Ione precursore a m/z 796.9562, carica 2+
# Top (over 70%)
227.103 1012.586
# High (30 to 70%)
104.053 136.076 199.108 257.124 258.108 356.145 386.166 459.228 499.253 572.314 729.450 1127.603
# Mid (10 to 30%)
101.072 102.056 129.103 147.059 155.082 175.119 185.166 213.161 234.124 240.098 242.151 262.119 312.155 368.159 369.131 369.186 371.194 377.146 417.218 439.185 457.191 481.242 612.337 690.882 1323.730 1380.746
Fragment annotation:
* 1012.586 = y9
* 1127.603 = y10
* 185.166 = a2
* 1323.730 = y12
* 690.882 = y13 2+
* 102.056 = imm(E)
* 312.155 = PVD internal
* 101.072 = imm(Q)
* 1380.746 = y13
* 213.161 = b2
* 175.119 = y1
Assignment: IVGPVDPEAIISQVR [75%]; else anything else [25%]
Measured neutral mass: 1591.898 Da

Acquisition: Sample origin: Bacillus subtilis subsp. subtilis str. 168. Sample details: strain: 168. The proteins were cleaved with trypsin. Which instrument? Q Exactive.